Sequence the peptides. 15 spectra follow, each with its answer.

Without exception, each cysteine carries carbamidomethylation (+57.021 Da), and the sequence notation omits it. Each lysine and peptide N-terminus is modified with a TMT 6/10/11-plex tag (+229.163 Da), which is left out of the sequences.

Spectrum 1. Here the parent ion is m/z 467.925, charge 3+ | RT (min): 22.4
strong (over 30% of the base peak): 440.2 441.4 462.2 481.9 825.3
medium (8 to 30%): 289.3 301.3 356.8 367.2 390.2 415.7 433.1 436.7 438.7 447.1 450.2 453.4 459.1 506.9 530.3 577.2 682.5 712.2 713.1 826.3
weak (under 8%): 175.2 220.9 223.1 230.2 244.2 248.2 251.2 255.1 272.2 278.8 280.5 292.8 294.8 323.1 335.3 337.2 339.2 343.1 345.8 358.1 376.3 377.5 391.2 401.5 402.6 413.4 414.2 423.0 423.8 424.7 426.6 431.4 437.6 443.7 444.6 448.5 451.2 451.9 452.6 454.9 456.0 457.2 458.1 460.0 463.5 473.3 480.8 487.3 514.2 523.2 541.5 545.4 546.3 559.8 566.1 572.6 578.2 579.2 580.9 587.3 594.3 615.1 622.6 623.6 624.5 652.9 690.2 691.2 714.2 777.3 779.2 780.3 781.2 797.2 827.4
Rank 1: CPPQLHPAPR, 99%
PTMs: only the fixed ones | Explained intensity: 42%
Peak assignments: y3 +APR (343.1), y4 +P (440.2), y5 +H (577.2), y5++ (289.3), y6 +L (690.2), y9++ +PPQ (506.9), b1 +C (390.2), b2 +P (487.3), b4 +PQ (712.2), b4++ (356.8), b5 +L (825.3), b6++ +H (481.9), b7++ +P (530.3), a2 (459.1), b1 M+1 (391.2), y5 M+1 (578.2), y6 M+1 (691.2), b4 M+1 (713.1), b5 M+1 (826.3)

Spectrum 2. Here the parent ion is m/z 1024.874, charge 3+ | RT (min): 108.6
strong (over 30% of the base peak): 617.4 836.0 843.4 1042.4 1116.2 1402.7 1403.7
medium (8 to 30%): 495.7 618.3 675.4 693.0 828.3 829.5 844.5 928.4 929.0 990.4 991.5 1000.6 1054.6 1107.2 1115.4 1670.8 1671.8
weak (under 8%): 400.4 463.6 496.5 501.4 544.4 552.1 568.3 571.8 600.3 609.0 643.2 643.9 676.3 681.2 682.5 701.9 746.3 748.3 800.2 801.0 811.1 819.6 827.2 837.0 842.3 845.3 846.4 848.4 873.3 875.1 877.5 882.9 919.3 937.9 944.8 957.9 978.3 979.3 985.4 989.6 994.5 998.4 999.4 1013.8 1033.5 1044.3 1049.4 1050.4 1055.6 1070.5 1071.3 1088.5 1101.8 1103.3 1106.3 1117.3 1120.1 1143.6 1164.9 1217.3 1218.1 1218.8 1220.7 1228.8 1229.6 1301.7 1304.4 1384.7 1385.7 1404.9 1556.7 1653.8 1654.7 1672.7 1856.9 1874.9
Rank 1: AVGSMPTAGSAGSVPENLNLFPEPGSK, 99%
PTMs: only the fixed ones | Explained intensity: 59%
Peak assignments: y4 (617.4), y6 +PE (843.4), y7 +F (990.4), y7++ (495.7), y13 (1670.8), y13++ (836.0), y15 +SV (1856.9), y15++ (929.0), b4 (544.4), b5 +M (675.4), b10 (1088.5), b14 (1402.7), b14++ (701.9), b18++ (928.4), b20++ +NL (1042.4), b21++ +F (1115.4), y12-NH3 (1556.7), y13-NH3 (1653.8), b10-H2O (1070.5), b14-H2O (1384.7), b14-H2O++ (693.0), y4 M+1 (618.3), b5 M+1 (676.3), y6 M+1 (844.5), y7 M+1 (991.5), b14-H2O M+1 (1385.7), b14 M+1 (1403.7), y13-NH3 M+1 (1654.7)

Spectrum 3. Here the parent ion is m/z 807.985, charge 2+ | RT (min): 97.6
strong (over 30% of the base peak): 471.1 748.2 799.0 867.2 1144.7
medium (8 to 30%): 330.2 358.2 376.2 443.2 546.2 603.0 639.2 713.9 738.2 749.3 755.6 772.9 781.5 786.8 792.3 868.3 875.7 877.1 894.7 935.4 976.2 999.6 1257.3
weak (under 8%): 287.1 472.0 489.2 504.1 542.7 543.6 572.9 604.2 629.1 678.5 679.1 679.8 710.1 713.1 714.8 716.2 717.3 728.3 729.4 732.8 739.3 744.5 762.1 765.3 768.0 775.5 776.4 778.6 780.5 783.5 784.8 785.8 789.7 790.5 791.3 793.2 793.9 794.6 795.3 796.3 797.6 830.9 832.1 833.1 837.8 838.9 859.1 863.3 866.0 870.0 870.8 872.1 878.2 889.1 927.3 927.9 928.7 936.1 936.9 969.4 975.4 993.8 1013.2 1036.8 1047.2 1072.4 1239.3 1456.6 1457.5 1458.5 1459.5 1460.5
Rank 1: GALPAVEPFQK, 99%
PTMs: only the fixed ones | Explained intensity: 50%
Peak assignments: y1 +K (376.2), y2 +Q (504.1), y4 +PF (748.2), y5 +E (877.1), y6 +V (976.2), y7 +A (1047.2), y8 +P (1144.7), y9 +L (1257.3), b1 +G (287.1), b3 +AL (471.1), b5 +PA (639.2), b6 +V (738.2), b7 +E (867.2), a2 (330.2), a3 (443.2), b2 or y1-H2O (358.2), prec-H2O++ (799.0), b3 M+1 (472.0), b6 M+1 (739.3), y4 M+1 (749.3), b7 M+1 (868.3), y5 M+1 (878.2)

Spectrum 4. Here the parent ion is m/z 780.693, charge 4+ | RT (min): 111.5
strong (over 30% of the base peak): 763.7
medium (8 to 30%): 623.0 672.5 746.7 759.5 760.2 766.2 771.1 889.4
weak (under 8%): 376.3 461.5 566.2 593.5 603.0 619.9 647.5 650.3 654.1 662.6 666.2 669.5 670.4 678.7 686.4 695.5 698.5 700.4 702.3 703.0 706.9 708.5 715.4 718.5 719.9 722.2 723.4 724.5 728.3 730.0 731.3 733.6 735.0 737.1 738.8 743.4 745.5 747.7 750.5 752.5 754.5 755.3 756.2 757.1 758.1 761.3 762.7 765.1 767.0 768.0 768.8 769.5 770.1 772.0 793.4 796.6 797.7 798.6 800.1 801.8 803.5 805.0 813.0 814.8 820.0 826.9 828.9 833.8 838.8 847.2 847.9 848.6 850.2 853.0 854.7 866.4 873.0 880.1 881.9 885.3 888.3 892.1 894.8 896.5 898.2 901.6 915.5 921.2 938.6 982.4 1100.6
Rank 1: IMTQFAPILVPYIWQNQPFNLK, 90%
PTMs: only the fixed ones | Explained intensity: 11%
Peak assignments: y1 +K (376.3), y4 +FNL (750.5), y12++ (889.4), b9++ (623.0), b10++ +V (672.5)

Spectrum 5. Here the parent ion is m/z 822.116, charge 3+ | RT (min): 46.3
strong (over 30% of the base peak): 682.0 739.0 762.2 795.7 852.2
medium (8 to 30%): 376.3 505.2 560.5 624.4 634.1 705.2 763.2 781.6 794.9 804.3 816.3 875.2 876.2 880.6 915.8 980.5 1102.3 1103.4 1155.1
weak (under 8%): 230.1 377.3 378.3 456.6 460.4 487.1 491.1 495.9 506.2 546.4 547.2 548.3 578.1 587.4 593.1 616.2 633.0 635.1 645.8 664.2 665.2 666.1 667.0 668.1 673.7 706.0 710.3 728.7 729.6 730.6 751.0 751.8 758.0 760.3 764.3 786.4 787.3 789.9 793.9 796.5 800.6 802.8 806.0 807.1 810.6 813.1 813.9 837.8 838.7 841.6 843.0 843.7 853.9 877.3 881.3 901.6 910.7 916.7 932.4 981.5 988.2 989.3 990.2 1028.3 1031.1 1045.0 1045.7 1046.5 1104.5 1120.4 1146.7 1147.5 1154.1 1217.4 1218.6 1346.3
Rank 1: KGSGMAEQDGGLIGAEEK, 99%
PTMs: only the fixed ones | Explained intensity: 70%
Peak assignments: y1 +K (376.3), y2 +E (505.2), y3 +E (634.1), y4 +A (705.2), y5 +G (762.2), y6 +I (875.2), y10 (1217.4), b1 +K (587.4), b7++ (560.5), b8++ +Q (624.4), b9++ +D (682.0), b10++ +G (710.3), b11++ +G (739.0), b12++ +L (795.7), b13++ +I (852.2), b14++ +G (880.6), b15++ +A (915.8), b16++ +E (980.5), b17++ +E (1045.0), y9 or b7-NH3 (1102.3), prec-H2O+++ (816.3), y2 M+1 (506.2), y3 M+1 (635.1), y4 M+1 (706.0), y5 M+1 (763.2), y6 M+1 (876.2), y10 M+1 (1218.6)

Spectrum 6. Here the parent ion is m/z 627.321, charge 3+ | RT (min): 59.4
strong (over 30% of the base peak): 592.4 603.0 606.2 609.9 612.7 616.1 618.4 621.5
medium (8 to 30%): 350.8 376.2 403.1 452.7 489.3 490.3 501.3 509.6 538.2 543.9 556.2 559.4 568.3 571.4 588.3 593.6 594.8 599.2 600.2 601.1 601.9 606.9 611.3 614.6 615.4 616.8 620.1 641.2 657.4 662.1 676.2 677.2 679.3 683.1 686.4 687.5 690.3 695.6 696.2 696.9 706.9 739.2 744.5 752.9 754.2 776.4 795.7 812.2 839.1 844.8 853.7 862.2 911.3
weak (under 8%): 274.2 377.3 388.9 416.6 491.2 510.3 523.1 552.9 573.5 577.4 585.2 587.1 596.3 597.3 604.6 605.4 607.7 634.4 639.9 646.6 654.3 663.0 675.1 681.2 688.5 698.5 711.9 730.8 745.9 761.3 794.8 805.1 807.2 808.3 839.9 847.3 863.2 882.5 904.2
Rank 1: VLGYNQNGEWSEVR, 99%
PTMs: only the fixed ones | Explained intensity: 26%
Peak assignments: y2 +VR (274.2), y3 +E (403.1), y4 +S (490.3), y5 +W (676.2), y9++ (552.9), y10++ +N (609.9), b7++ (509.6), b8++ +G (538.2), b9++ +E (603.0), b5 or y13++ (776.4), prec-H2O+++ (621.5), y4 M+1 (491.2), y5 M+1 (677.2)

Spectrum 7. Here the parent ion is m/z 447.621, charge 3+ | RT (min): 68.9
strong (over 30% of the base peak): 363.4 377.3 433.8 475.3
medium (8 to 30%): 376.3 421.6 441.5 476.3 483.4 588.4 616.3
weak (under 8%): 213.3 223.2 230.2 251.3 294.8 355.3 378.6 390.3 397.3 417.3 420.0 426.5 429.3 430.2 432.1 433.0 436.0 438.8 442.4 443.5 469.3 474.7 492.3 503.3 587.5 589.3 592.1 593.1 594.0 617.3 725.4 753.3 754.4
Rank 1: CLIHIVK, 99%
PTMs: only the fixed ones | Explained intensity: 80%
Peak assignments: y1 +K (376.3), y2 +V (475.3), y3 +I (588.4), y3++ (294.8), y4++ +H (363.4), y5++ +I (420.0), b2 +CL (503.3), b3 +I (616.3), b4 +H (753.3), b4++ (377.3), b5++ +I (433.8), b6++ +V (483.4), y3 M+1 (589.3), b3 M+1 (617.3), b4 M+1 (754.4)

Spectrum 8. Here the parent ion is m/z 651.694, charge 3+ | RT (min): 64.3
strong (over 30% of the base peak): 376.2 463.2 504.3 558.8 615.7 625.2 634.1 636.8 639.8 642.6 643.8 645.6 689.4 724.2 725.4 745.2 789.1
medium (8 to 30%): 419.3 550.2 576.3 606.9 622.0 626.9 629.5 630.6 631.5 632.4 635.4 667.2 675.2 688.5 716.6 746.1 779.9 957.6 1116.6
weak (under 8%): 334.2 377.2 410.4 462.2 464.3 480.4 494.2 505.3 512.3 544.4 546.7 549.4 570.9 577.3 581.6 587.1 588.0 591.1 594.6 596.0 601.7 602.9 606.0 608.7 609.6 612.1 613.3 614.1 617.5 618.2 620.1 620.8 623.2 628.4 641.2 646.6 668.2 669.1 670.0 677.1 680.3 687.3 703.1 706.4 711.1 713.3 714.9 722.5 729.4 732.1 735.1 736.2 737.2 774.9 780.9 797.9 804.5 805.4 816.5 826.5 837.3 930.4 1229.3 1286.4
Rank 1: IDSASLNGELGYQK, 99%
PTMs: only the fixed ones | Explained intensity: 45%
Peak assignments: y1 +K (376.2), y2 +Q (504.3), y3 +Y (667.2), y4 +G (724.2), y5 +L (837.3), y5++ (419.3), y7++ +GE (512.3), b5 (703.1), b6 +L (816.5), b7 +N (930.4), b9 +GE (1116.6), b9++ (558.8), b10++ +L (615.7), b11 +G (1286.4), b11++ (643.8), b12++ +Y (725.4), b13++ +Q (789.1), b12-H2O++ (716.6), a5 (675.2), b9-H2O++ or b9-NH3++ (550.2), prec-H2O+++ (645.6), y1 M+1 (377.2), y2 M+1 (505.3), y3 M+1 (668.2)

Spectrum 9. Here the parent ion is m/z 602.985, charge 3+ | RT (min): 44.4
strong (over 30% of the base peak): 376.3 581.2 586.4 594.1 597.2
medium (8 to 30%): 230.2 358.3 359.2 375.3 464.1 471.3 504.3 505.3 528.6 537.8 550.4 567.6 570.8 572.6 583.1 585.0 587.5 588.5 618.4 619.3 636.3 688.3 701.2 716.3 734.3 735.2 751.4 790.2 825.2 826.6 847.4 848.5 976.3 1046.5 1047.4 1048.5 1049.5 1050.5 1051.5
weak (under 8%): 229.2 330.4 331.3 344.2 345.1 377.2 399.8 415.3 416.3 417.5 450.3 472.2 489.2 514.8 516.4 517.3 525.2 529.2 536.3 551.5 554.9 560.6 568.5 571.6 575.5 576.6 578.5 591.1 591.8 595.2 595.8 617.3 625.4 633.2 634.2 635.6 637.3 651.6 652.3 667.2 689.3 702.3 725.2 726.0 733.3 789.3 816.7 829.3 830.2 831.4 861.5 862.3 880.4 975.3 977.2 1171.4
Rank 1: RNALNEEDMEK, 99%
PTMs: only the fixed ones | Explained intensity: 29%
Peak assignments: y1 +K (376.3), y3 +ME (636.3), y4 +D (751.4), y5 +E (880.4), b5++ (399.8), b6++ +E (464.1), b8++ +ED (586.4), b10++ +ME (716.3), y3-H2O (618.4), y4-NH3 (734.3), a1 or y1-H2O (358.3), y2 or y6++ (505.3), prec-H2O+++ (597.2), y1 M+1 (377.2), y3 M+1 (637.3)

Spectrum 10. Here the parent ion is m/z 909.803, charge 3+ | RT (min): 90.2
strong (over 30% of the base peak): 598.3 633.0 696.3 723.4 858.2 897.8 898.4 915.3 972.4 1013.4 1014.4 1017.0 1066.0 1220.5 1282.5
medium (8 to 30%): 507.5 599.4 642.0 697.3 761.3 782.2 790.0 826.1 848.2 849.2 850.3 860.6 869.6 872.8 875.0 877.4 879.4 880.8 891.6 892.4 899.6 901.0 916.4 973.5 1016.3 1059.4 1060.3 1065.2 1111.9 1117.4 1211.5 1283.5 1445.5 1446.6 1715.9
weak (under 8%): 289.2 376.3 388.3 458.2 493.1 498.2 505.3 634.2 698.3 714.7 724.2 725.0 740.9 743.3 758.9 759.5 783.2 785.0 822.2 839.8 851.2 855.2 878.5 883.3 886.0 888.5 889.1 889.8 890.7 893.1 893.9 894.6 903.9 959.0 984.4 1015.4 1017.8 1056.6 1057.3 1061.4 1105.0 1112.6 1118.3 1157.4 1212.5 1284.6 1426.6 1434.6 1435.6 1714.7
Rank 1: SGPPQPGYPTAPTSTSGPGYPLVGGR, 90%
PTMs: only the fixed ones | Explained intensity: 62%
Peak assignments: y6 (598.3), y7 +Y (761.3), y9 +PG (915.3), y9++ (458.2), y10 +G (972.4), y11 +S (1059.4), y15++ (723.4), y16++ +A (758.9), y18 +PT (1714.7), y18++ (858.2), y21++ +PGY (1017.0), b5 (696.3), b8 +PGY (1013.4), b10 +PT (1211.5), b11 +A (1282.5), b11++ (642.0), b13++ +PT (740.9), b20++ (1066.0), b23++ +PLV (1220.5), y20-H2O++ (959.0), b16-H2O++ (869.6), b17-H2O++ (897.8), b20-H2O++ (1056.6), b21-H2O++ (1105.0), y6 M+1 (599.4), b5 M+1 (697.3), y9 M+1 (916.4), y10 M+1 (973.5), b8 M+1 (1014.4), y11 M+1 (1060.3), b10 M+1 (1212.5), b11 M+1 (1283.5)

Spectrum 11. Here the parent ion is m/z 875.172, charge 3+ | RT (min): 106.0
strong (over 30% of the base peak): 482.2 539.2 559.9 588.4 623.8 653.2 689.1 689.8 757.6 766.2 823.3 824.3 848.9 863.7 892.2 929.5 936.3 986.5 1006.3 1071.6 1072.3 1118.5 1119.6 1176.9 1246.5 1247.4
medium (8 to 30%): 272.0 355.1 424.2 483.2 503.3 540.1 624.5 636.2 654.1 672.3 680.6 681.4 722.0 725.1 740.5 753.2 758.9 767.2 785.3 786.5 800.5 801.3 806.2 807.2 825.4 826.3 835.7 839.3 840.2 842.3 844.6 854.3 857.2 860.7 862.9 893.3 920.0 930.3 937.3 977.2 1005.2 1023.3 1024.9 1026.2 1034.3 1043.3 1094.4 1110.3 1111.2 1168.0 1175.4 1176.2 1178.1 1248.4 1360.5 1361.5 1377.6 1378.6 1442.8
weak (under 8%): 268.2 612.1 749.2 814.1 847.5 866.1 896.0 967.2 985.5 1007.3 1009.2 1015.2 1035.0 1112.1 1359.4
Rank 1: SEILLGYLGAPVASSIGLNGPLPR, 99%
PTMs: only the fixed ones | Explained intensity: 49%
Peak assignments: y2 +PR (272.0), y4 +PL (482.2), y5 +G (539.2), y6 +N (653.2), y7 +L (766.2), y8 +G (823.3), y9 +I (936.3), y11 +SS (1110.3), y14 +PVA (1377.6), y14++ (689.8), y15++ +A (725.1), y16++ +G (753.2), y19++ +GYL (920.0), b4 (672.3), b5 +L (785.3), b6 +G (842.3), b8 +YL (1118.5), b10 +GA (1246.5), b12 +PV (1442.8), b12++ (722.0), b13++ +A (757.6), b15++ +SS (844.6), b17++ +IG (929.5), b18++ +L (986.5), b19++ +N (1043.3), b20++ +G (1071.6), b22++ +PL (1176.9), y6-NH3 (636.2), y7-NH3 (749.2), b21-H2O++ (1111.2), y5 M+1 (540.1), y6 M+1 (654.1), y7 M+1 (767.2), b5 M+1 (786.5), y8 M+1 (824.3), y9 M+1 (937.3), b10 M+1 (1247.4)

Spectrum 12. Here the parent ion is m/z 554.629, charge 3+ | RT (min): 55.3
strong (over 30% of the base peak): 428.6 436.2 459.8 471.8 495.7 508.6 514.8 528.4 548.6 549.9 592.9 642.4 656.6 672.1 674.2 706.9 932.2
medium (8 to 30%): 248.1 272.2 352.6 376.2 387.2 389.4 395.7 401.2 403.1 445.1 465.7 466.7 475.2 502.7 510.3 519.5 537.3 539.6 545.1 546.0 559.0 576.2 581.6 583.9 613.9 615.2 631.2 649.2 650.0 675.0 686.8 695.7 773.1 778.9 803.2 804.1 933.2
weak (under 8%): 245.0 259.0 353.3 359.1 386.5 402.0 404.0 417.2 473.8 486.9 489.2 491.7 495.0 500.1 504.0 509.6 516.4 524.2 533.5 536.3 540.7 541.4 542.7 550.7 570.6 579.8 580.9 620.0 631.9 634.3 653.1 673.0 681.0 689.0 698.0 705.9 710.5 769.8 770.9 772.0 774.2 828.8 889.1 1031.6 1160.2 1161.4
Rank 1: GGTLMTVTGDVEPR, 90%
PTMs: only the fixed ones | Explained intensity: 24%
Peak assignments: y2 +PR (272.2), y3 +E (401.2), y4 +V (500.1), y5 +D (615.2), y6 +G (672.1), y7 +T (773.1), y7++ (387.2), b8++ (495.7), b9++ +G (524.2), b10++ +D (581.6), b11++ +V (631.2), b12++ +E (695.7), b12-H2O++ (686.8), a1 (259.0), b3 or b7++ (445.1), prec-H2O+++ (548.6), y3 M+1 (402.0), y6 M+1 (673.0), y7 M+1 (774.2)

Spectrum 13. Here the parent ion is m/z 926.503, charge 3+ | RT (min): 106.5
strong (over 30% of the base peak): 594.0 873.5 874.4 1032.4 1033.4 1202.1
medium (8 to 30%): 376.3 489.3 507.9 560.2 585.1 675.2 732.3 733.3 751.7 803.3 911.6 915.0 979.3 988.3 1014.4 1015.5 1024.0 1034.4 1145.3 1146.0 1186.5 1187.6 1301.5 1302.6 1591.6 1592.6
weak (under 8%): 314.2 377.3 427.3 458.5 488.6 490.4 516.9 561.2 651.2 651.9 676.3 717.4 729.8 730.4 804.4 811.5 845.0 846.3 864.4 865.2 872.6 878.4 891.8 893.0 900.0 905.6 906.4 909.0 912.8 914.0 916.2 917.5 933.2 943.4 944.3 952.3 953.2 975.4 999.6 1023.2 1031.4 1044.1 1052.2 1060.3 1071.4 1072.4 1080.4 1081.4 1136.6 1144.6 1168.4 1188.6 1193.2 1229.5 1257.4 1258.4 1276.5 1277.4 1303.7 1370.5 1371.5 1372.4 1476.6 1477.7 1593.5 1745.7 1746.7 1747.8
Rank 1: MLGSVESVPFSLDPNTAAGWLK, 99%
PTMs: only the fixed ones | Explained intensity: 67%
Peak assignments: y1 +K (376.3), y2 +L (489.3), y3 +W (675.2), y4 +G (732.3), y5 +A (803.3), y6 +A (874.4), y7 +T (975.4), y9 +PN (1186.5), y9++ (594.0), y10 +D (1301.5), y10++ (651.2), y12++ +SL (751.7), y14 +PF (1745.7), y14++ (873.5), y18++ (1080.4), b5 (717.4), b6 +E (846.3), b8 +SV (1032.4), b10 +PF (1276.5), b12 +SL (1476.6), b13 +D (1591.6), b17++ (988.3), b18++ +A (1024.0), b20++ +GW (1145.3), b21++ +L (1202.1), b12-H2O++ (729.8), b16-H2O++ (943.4), b8-H2O or b18-H2O++ (1014.4), y1 M+1 (377.3), y2 M+1 (490.4), y3 M+1 (676.3), y4 M+1 (733.3), y5 M+1 (804.4), b8 M+1 (1033.4), y9 M+1 (1187.6), b10 M+1 (1277.4), y10 M+1 (1302.6), b12 M+1 (1477.7), b13 M+1 (1592.6), y14 M+1 (1746.7)

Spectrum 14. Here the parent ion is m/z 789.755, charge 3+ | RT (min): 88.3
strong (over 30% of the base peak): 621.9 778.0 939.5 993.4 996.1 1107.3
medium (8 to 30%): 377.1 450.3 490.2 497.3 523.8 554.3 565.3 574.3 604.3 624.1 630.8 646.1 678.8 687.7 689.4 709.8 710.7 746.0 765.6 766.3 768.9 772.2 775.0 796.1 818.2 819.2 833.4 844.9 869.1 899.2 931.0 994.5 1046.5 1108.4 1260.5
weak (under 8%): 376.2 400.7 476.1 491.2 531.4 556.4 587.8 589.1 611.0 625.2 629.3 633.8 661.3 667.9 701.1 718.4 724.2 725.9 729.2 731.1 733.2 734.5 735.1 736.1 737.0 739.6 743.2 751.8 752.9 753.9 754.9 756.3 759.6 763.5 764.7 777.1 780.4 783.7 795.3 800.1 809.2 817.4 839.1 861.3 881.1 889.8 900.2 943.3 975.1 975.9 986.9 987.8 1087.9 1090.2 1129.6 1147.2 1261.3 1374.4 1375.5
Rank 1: DGNINGVFTINPYSGVITTR, 99%
PTMs: only the fixed ones | Explained intensity: 47%
Peak assignments: y3 +TTR (377.1), y4 +I (490.2), y5 +V (589.1), y6 +G (646.1), y7 +S (733.2), y9 +PY (993.4), y9++ (497.3), y10 +N (1107.3), y10++ (554.3), y12++ +TI (661.3), b5 (743.2), b7 +GV (899.2), b7++ (450.3), b8++ +F (523.8), b10 +TI (1260.5), b10++ (630.8), b11++ +N (687.7), b13++ +PY (818.2), b16++ +SGV (939.5), b17++ +I (996.1), b10-H2O++ (621.9), b11-H2O++ (678.8), b18++ or b8 (1046.5), y4 M+1 (491.2), b7 M+1 (900.2), y9 M+1 (994.5), y10 M+1 (1108.4), b10 M+1 (1261.3)

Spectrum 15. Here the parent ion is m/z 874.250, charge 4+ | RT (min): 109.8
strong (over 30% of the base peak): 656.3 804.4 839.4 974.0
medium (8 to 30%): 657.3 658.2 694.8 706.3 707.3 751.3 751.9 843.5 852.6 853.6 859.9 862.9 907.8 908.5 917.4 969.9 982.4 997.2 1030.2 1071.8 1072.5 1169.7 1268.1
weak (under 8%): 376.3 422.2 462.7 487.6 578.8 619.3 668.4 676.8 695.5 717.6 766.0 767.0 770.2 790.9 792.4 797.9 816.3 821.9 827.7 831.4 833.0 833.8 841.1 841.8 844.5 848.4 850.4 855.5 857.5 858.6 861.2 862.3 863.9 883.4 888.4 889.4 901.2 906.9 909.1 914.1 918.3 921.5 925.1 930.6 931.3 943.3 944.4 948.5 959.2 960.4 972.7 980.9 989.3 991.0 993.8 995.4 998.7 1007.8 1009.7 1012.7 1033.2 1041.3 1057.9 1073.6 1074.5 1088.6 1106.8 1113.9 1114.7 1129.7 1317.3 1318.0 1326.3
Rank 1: DFPLESIKLPEVSVEPVLTVHSENK, 99%
PTMs: only the fixed ones | Explained intensity: 17%
Peak assignments: y1 +K (376.3), y3 +EN (619.3), y4 +S (706.3), y5 +H (843.5), y16++ (997.2), y19+++ +IKL (859.9), b5 (831.4), b9++ (751.9), b15++ (1071.8), b17++ +PV (1169.7), b19-H2O++ or b19-NH3++ (1268.1), y4 M+1 (707.3), y5 M+1 (844.5)

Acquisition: The origin of the sample is Mus musculus. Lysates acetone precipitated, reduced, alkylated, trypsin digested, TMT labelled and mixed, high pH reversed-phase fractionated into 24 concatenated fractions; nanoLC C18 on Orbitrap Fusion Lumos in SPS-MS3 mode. Proteolytic enzyme: trypsin. Ion dissociation was performed by CID. Fragment masses are of low resolution, good to about 0.5 m/z.